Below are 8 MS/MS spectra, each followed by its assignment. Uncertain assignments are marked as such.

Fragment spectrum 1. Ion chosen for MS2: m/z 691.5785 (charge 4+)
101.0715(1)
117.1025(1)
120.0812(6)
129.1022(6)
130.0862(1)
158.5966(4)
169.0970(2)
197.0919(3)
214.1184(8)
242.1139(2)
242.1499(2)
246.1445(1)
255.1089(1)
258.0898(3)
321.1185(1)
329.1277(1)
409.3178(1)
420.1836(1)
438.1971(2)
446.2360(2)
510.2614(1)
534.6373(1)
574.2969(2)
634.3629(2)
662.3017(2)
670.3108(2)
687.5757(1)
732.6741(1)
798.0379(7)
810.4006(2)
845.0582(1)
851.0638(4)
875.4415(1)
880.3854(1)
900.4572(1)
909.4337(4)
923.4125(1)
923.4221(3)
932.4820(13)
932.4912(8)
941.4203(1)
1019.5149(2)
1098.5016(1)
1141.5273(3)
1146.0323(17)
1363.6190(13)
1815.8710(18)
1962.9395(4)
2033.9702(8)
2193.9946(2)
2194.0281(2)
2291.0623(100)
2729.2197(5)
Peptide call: VNGTTPC(+57.02)AFPTHYEEALKDEEKAGV - 90%
Explained intensity: 63%
Peak labels:
101.0715(1) "none"
117.1025(1) "none"
120.0812(6) "imm(F)"
129.1022(6) "none"
130.0862(1) "none"
158.5966(4) "none"
169.0970(2) "none"
197.0919(3) "b2-17"
214.1184(8) "b2"
242.1139(2) "none"
242.1499(2) "none"
246.1445(1) "y3"
255.1089(1) "none"
258.0898(3) "internal PC(+57.02)"
321.1185(1) "none"
329.1277(1) "internal PC(+57.02)A"
409.3178(1) "none"
420.1836(1) "none"
438.1971(2) "none"
446.2360(2) "none"
510.2614(1) "none"
534.6373(1) "none"
574.2969(2) "none"
634.3629(2) "none"
662.3017(2) "none"
670.3108(2) "none"
687.5757(1) "none"
732.6741(1) "none"
798.0379(7) "y21^3"
810.4006(2) "none"
845.0582(1) "none"
851.0638(4) "none"
875.4415(1) "y8"
880.3854(1) "none"
900.4572(1) "none"
909.4337(4) "none"
923.4125(1) "none"
923.4221(3) "none"
932.4820(13) "none"
932.4912(8) "none"
941.4203(1) "none"
1019.5149(2) "none"
1098.5016(1) "none"
1141.5273(3) "none"
1146.0323(17) "y20^2"
1363.6190(13) "none"
1815.8710(18) "y16"
1962.9395(4) "y17"
2033.9702(8) "y18"
2193.9946(2) "none"
2194.0281(2) "y19"
2291.0623(100) "y20"
2729.2197(5) "none"

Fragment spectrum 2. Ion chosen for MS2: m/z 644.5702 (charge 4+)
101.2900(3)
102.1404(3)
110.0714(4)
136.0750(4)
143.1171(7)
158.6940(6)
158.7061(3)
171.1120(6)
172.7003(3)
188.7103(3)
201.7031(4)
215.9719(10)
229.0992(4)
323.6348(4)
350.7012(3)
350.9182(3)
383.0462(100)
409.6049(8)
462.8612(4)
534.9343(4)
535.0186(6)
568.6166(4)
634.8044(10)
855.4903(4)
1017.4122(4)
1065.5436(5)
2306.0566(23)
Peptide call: VAVAGC(+57.02)C(+57.02)HGELDKIYETLALAER - 60%
Peak labels:
101.2900(3) "none"
102.1404(3) "none"
110.0714(4) "imm(H)"
136.0750(4) "imm(Y)"
143.1171(7) "a2"
158.6940(6) "none"
158.7061(3) "none"
171.1120(6) "b2"
172.7003(3) "none"
188.7103(3) "none"
201.7031(4) "none"
215.9719(10) "none"
229.0992(4) "none"
323.6348(4) "none"
350.7012(3) "none"
350.9182(3) "none"
383.0462(100) "none"
409.6049(8) "none"
462.8612(4) "none"
534.9343(4) "none"
535.0186(6) "none"
568.6166(4) "none"
634.8044(10) "none"
855.4903(4) "none"
1017.4122(4) "none"
1065.5436(5) "y9"
2306.0566(23) "y20"

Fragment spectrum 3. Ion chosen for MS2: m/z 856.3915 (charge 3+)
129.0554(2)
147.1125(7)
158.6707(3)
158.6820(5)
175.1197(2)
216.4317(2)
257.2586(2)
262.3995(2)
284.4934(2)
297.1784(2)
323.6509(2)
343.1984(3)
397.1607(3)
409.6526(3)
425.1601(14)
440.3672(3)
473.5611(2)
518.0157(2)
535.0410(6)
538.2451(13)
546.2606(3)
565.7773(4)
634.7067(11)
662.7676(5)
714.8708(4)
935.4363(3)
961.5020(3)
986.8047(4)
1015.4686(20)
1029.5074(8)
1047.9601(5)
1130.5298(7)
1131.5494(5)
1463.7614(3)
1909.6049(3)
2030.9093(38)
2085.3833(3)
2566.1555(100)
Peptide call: (+42.01)-MNHLPEDMENALTGSQSSHASLR - 90%
Explained intensity: 24%
Peak labels:
129.0554(2) "none"
147.1125(7) "none"
158.6707(3) "none"
158.6820(5) "none"
175.1197(2) "y1"
216.4317(2) "none"
257.2586(2) "none"
262.3995(2) "none"
284.4934(2) "none"
297.1784(2) "none"
323.6509(2) "none"
343.1984(3) "internal ALTG"
397.1607(3) "a3"
409.6526(3) "none"
425.1601(14) "b3"
440.3672(3) "none"
473.5611(2) "none"
518.0157(2) "none"
535.0410(6) "none"
538.2451(13) "b4"
546.2606(3) "none"
565.7773(4) "y11^2"
634.7067(11) "none"
662.7676(5) "b11^2"
714.8708(4) "y14^2"
935.4363(3) "none"
961.5020(3) "none"
986.8047(4) "none"
1015.4686(20) "y19^2"
1029.5074(8) "y10"
1047.9601(5) "none"
1130.5298(7) "none"
1131.5494(5) "none"
1463.7614(3) "none"
1909.6049(3) "none"
2030.9093(38) "none"
2085.3833(3) "none"
2566.1555(100) "none"

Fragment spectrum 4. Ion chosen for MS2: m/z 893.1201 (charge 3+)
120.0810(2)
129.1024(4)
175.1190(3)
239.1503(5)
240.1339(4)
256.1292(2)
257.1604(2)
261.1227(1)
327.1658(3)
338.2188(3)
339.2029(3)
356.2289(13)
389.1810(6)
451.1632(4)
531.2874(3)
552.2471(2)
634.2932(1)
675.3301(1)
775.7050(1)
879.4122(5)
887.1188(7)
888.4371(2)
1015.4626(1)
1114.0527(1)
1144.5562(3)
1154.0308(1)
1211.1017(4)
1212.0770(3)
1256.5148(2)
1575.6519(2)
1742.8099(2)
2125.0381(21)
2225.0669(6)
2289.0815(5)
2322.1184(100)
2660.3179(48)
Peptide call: QKVPPVLQVLHC(+57.02)GDESMLDIGGER - 90%
Explained intensity: 56%
Peak labels:
120.0810(2) "b2-18^2"
129.1024(4) "none"
175.1190(3) "y1"
239.1503(5) "b2-18"
240.1339(4) "b2-17"
256.1292(2) "none"
257.1604(2) "b2"
261.1227(1) "none"
327.1658(3) "none"
338.2188(3) "b3-18"
339.2029(3) "b3-17"
356.2289(13) "b3"
389.1810(6) "none"
451.1632(4) "none"
531.2874(3) "y5"
552.2471(2) "none"
634.2932(1) "none"
675.3301(1) "none"
775.7050(1) "none"
879.4122(5) "none"
887.1188(7) "parent-18^3"
888.4371(2) "none"
1015.4626(1) "none"
1114.0527(1) "none"
1144.5562(3) "none"
1154.0308(1) "none"
1211.1017(4) "y22^2"
1212.0770(3) "none"
1256.5148(2) "none"
1575.6519(2) "y14"
1742.8099(2) "none"
2125.0381(21) "none"
2225.0669(6) "y20"
2289.0815(5) "none"
2322.1184(100) "y21"
2660.3179(48) "none"

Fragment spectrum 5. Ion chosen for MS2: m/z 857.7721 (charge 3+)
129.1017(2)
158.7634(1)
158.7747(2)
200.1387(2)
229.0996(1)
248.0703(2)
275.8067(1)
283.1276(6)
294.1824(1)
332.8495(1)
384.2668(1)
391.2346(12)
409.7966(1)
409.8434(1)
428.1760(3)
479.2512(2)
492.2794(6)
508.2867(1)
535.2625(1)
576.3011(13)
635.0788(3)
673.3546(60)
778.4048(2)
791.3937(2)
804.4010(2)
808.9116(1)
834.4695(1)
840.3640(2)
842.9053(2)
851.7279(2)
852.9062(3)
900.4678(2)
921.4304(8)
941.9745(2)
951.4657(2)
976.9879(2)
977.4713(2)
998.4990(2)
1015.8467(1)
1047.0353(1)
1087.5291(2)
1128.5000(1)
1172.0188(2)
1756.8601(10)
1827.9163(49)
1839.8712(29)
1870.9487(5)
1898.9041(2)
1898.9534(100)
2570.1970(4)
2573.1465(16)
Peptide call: LDVTAKVLPC(+57.02)QHTFC(+57.02)KPC(+57.02)LQR - 60%
Peak labels:
129.1017(2) "none"
158.7634(1) "none"
158.7747(2) "none"
200.1387(2) "internal AK"
229.0996(1) "none"
248.0703(2) "none"
275.8067(1) "none"
283.1276(6) "none"
294.1824(1) "none"
332.8495(1) "none"
384.2668(1) "none"
391.2346(12) "none"
409.7966(1) "none"
409.8434(1) "none"
428.1760(3) "none"
479.2512(2) "none"
492.2794(6) "none"
508.2867(1) "none"
535.2625(1) "none"
576.3011(13) "y4"
635.0788(3) "none"
673.3546(60) "y5"
778.4048(2) "none"
791.3937(2) "none"
804.4010(2) "none"
808.9116(1) "none"
834.4695(1) "none"
840.3640(2) "none"
842.9053(2) "none"
851.7279(2) "none"
852.9062(3) "none"
900.4678(2) "none"
921.4304(8) "none"
941.9745(2) "none"
951.4657(2) "none"
976.9879(2) "none"
977.4713(2) "none"
998.4990(2) "b17^2"
1015.8467(1) "none"
1047.0353(1) "none"
1087.5291(2) "none"
1128.5000(1) "none"
1172.0188(2) "none"
1756.8601(10) "none"
1827.9163(49) "none"
1839.8712(29) "none"
1870.9487(5) "none"
1898.9041(2) "none"
1898.9534(100) "b16"
2570.1970(4) "none"
2573.1465(16) "none"

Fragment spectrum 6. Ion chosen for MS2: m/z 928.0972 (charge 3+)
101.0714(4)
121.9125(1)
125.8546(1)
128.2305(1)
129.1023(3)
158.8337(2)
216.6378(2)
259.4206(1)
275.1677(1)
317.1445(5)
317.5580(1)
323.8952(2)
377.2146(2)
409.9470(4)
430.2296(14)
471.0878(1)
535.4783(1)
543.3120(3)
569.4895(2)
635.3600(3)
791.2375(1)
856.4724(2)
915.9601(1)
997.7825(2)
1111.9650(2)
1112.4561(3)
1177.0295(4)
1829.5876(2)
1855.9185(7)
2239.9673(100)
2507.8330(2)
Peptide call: TSQLIPEMQEAFFQC(+57.02)QVC(+57.02)AHTTR - 60%
Peak labels:
101.0714(4) "imm(Q)"
121.9125(1) "none"
125.8546(1) "none"
128.2305(1) "none"
129.1023(3) "none"
158.8337(2) "none"
216.6378(2) "none"
259.4206(1) "none"
275.1677(1) "none"
317.1445(5) "b3"
317.5580(1) "none"
323.8952(2) "none"
377.2146(2) "y3"
409.9470(4) "none"
430.2296(14) "b4"
471.0878(1) "none"
535.4783(1) "none"
543.3120(3) "b5"
569.4895(2) "none"
635.3600(3) "none"
791.2375(1) "none"
856.4724(2) "none"
915.9601(1) "none"
997.7825(2) "none"
1111.9650(2) "y18-17^2"
1112.4561(3) "none"
1177.0295(4) "y19^2"
1829.5876(2) "none"
1855.9185(7) "none"
2239.9673(100) "y18"
2507.8330(2) "none"

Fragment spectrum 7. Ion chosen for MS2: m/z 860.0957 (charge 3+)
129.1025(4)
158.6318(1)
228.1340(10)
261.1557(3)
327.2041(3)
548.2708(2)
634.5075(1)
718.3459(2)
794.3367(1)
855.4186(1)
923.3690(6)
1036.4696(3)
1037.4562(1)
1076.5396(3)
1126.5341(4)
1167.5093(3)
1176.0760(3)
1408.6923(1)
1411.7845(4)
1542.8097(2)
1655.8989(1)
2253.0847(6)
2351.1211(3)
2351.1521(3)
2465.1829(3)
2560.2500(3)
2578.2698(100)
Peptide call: LNVTEQEKIDKLMIEMDGTENK - 90%
Explained intensity: 88%
Peak labels:
129.1025(4) "y1-18"
158.6318(1) "none"
228.1340(10) "b2"
261.1557(3) "y2"
327.2041(3) "b3"
548.2708(2) "y5"
634.5075(1) "none"
718.3459(2) "none"
794.3367(1) "y7"
855.4186(1) "none"
923.3690(6) "y8"
1036.4696(3) "y9"
1037.4562(1) "none"
1076.5396(3) "none"
1126.5341(4) "y19^2"
1167.5093(3) "y10"
1176.0760(3) "y20^2"
1408.6923(1) "y12"
1411.7845(4) "b12"
1542.8097(2) "b13"
1655.8989(1) "b14"
2253.0847(6) "none"
2351.1211(3) "none"
2351.1521(3) "y20"
2465.1829(3) "y21"
2560.2500(3) "none"
2578.2698(100) "parent"

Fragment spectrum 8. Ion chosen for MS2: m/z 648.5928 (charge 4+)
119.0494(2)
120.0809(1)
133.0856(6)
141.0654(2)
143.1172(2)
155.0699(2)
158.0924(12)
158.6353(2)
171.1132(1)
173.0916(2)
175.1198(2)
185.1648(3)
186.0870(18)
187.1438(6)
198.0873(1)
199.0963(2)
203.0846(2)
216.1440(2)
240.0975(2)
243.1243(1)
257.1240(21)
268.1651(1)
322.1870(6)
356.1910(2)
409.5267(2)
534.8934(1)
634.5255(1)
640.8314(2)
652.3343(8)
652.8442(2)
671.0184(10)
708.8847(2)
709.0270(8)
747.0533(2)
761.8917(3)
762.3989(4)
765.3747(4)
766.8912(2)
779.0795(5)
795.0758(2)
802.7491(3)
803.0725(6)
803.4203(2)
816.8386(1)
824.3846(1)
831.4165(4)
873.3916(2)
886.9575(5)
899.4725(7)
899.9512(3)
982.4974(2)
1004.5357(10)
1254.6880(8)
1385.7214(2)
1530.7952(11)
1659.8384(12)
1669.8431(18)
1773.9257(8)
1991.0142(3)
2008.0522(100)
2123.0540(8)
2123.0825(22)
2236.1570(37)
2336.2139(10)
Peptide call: NAAVIDPLQFHMGVERPGVTNVAR - 90%
Explained intensity: 64%
Peak labels:
119.0494(2) "none"
120.0809(1) "imm(F)"
133.0856(6) "none"
141.0654(2) "none"
143.1172(2) "internal AV-28"
155.0699(2) "none"
158.0924(12) "a2"
158.6353(2) "none"
171.1132(1) "internal AV"
173.0916(2) "none"
175.1198(2) "y1"
185.1648(3) "none"
186.0870(18) "b2"
187.1438(6) "none"
198.0873(1) "none"
199.0963(2) "none"
203.0846(2) "none"
216.1440(2) "none"
240.0975(2) "b3-17"
243.1243(1) "none"
257.1240(21) "b3"
268.1651(1) "none"
322.1870(6) "none"
356.1910(2) "b4"
409.5267(2) "none"
534.8934(1) "none"
634.5255(1) "none"
640.8314(2) "none"
652.3343(8) "none"
652.8442(2) "none"
671.0184(10) "none"
708.8847(2) "none"
709.0270(8) "none"
747.0533(2) "none"
761.8917(3) "y14^2"
762.3989(4) "y14^2 M+1"
765.3747(4) "none"
766.8912(2) "none"
779.0795(5) "y21^3"
795.0758(2) "none"
802.7491(3) "y22^3"
803.0725(6) "none"
803.4203(2) "none"
816.8386(1) "none"
824.3846(1) "none"
831.4165(4) "none"
873.3916(2) "none"
886.9575(5) "none"
899.4725(7) "y16^2"
899.9512(3) "none"
982.4974(2) "none"
1004.5357(10) "y18^2"
1254.6880(8) "y12"
1385.7214(2) "y13"
1530.7952(11) "none"
1659.8384(12) "none"
1669.8431(18) "y15"
1773.9257(8) "none"
1991.0142(3) "y18-17"
2008.0522(100) "y18"
2123.0540(8) "none"
2123.0825(22) "y19"
2236.1570(37) "y20"
2336.2139(10) "none"

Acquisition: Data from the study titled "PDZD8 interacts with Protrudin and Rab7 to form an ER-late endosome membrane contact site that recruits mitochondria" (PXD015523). This sample is of Homo sapiens origin. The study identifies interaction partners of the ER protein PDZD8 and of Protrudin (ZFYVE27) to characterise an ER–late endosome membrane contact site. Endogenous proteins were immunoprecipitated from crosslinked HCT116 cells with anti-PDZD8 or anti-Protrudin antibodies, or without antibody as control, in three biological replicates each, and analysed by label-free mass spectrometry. DSP-crosslinked HCT116 lysates; antibody pull-down on protein G magnetic beads, on-column trypsin digestion, C18 StageTips; 50 cm PepMap column, 140 min gradient, Q Exactive Plus, data-dependent top-10 HCD; MaxQuant/Andromeda peak lists. Proteins were cut into peptides with trypsin. The experiment used Q Exactive Plus as its mass spectrometer. Charge deconvolution was applied to those fragments whose charge was readable.